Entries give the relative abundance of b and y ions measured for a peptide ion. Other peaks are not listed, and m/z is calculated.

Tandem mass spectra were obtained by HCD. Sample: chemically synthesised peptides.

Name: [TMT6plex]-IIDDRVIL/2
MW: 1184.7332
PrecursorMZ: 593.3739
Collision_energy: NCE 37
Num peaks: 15
132.102 5 y1
245.186 12 y2
343.254 35 b1
344.254 4 y3
421.750 73 b5 2+
422.250 22 y7 2+
456.338 18 b2
471.285 20 b6 2+
500.355 43 y4
527.827 21 b7 2+
571.365 100 b3
615.382 96 y5
686.392 26 b4
730.409 9 y6
843.493 19 y7

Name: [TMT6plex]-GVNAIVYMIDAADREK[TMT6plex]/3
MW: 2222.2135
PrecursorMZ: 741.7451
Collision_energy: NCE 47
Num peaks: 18
287.192 38 b1
331.213 18 y3 2+
376.276 48 y1
386.260 21 b2
459.764 22 y6 2+
500.303 60 b3
505.318 21 y2
571.340 100 b4
661.419 16 y3
684.424 72 b5
783.493 40 b6
918.521 25 y6
946.556 12 b7
1033.548 6 y7
1146.632 5 y8
1277.672 3 y9
1440.735 6 y10
1539.804 3 y11

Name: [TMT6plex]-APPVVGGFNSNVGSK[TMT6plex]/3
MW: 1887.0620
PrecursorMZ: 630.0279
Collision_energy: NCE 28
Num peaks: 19
301.207 7 b1
367.224 1 y5 2+
376.276 7 y1
398.260 1 b2
463.308 12 y2
520.329 100 y3
569.806 2 y9 2+
594.381 23 b4
619.398 17 y4
693.450 26 b5
733.441 11 y5
750.471 10 b6
807.493 20 b7
820.473 9 y6
934.516 5 y7
954.561 11 b8
1068.604 4 b9
1155.636 1 b10
1269.679 1 b11

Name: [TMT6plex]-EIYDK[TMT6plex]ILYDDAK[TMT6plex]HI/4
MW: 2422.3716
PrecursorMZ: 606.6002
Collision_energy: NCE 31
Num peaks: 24
132.102 1 y1
269.161 28 y2
313.713 4 y3 2+
349.232 29 y4 2+
359.213 2 b1
406.745 34 y5 2+
464.258 2 y6 2+
472.297 3 b2
545.790 4 y7 2+
554.326 15 b5 2+
558.671 17 y10 3+
610.868 24 b6 2+
626.419 5 y3
667.410 17 b7 2+
689.063 2 y13 3+
697.456 2 y4
719.080 100 b12 3+
748.942 5 b8 2+
750.387 10 b4
764.766 6 b13 3+
806.455 31 b9 2+
863.969 29 b10 2+
899.487 4 b11 2+
927.510 3 y6

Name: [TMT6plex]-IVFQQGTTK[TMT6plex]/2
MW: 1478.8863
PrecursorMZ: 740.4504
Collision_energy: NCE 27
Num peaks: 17
343.254 100 b1
376.276 32 y1
442.323 88 b2
477.323 19 y2
569.327 5 y8 2+
578.371 10 y3
589.391 44 b3
635.393 56 y4
717.450 50 b4
763.451 52 y5
845.508 42 b5
891.510 34 y6
902.530 13 b6
1003.577 11 b7
1038.578 78 y7
1104.625 10 b8
1137.646 73 y8

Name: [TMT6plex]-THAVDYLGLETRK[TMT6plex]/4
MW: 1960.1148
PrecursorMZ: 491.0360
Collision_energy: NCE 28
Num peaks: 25
234.642 37 b2 2+
270.161 50 b3 2+
317.216 22 y3 2+
319.695 18 b4 2+
331.218 2 b1
376.276 9 y1
377.208 53 b5 2+
438.279 3 y5 2+
458.740 16 b6 2+
466.790 63 y6 2+
468.277 36 b2
515.282 3 b7 2+
523.332 39 y7 2+
539.314 24 b3
543.793 6 b8 2+
544.309 4 y12 3+
600.335 1 b9 2+
604.864 44 y8 2+
638.382 2 b4
662.377 100 y9 2+
664.856 1 b10 2+
711.911 30 y10 2+
747.430 5 y11 2+
753.409 6 b5
916.473 1 b6